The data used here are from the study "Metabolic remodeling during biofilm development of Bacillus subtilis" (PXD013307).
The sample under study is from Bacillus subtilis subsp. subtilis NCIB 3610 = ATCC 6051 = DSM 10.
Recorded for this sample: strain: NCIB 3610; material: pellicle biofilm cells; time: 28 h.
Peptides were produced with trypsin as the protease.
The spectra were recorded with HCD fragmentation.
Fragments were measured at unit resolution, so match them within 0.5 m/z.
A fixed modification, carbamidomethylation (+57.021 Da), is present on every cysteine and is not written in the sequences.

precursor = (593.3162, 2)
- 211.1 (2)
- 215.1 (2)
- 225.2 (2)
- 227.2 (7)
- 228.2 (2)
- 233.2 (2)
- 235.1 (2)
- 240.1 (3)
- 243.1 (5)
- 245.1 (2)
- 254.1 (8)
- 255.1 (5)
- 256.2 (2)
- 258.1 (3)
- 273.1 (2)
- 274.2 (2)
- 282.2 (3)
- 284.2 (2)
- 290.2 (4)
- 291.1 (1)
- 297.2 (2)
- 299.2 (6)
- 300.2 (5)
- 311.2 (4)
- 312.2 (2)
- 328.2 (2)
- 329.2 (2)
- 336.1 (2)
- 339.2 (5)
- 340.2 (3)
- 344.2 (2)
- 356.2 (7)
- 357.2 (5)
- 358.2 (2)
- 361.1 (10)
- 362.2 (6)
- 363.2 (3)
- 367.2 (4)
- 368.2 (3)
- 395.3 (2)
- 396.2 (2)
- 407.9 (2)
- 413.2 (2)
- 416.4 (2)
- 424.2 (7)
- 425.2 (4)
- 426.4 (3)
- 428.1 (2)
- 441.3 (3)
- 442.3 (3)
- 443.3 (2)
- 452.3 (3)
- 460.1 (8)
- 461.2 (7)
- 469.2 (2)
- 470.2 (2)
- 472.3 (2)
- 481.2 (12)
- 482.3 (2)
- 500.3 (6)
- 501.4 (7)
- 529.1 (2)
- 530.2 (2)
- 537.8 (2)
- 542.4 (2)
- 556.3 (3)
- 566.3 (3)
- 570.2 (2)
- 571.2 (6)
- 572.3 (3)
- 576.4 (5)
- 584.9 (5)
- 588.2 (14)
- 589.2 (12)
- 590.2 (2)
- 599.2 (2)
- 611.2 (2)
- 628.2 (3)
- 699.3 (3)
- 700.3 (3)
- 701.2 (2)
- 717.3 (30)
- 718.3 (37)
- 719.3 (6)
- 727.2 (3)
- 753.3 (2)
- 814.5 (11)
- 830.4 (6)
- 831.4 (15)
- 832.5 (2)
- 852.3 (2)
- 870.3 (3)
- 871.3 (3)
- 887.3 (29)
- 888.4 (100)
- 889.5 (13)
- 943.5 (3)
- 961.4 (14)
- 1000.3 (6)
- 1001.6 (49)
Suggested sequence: GQIGIEQVADR
Estimated probability: 0.99
Mods: none
Chemical formula: C49H84N16O18
Calculated mass: 1184.6149 Da
Error: +2.4 ppm
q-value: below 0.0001
Source protein: Serine/threonine-protein kinase RsbT (rsbT, P42411)
Observed mass: 1184.618 Da
Order not shown by the fragments: G1-I3, D10-R11
Matched peaks: {"290.2": "y2", "361.1": "y3", "460.1": "y4", "588.2": "y5", "717.3": "y6", "830.4": "y7", "887.3": "y8", "299.2": "b3", "356.2": "b4", "469.2": "b5", "571.2": "y5-NH3", "699.3": "y6-H2O", "700.3": "y6-NH3", "339.2": "b4-NH3", "452.3": "b5-NH3", "572.3": "y5-NH3 isotope", "701.2": "y6-NH3 isotope"}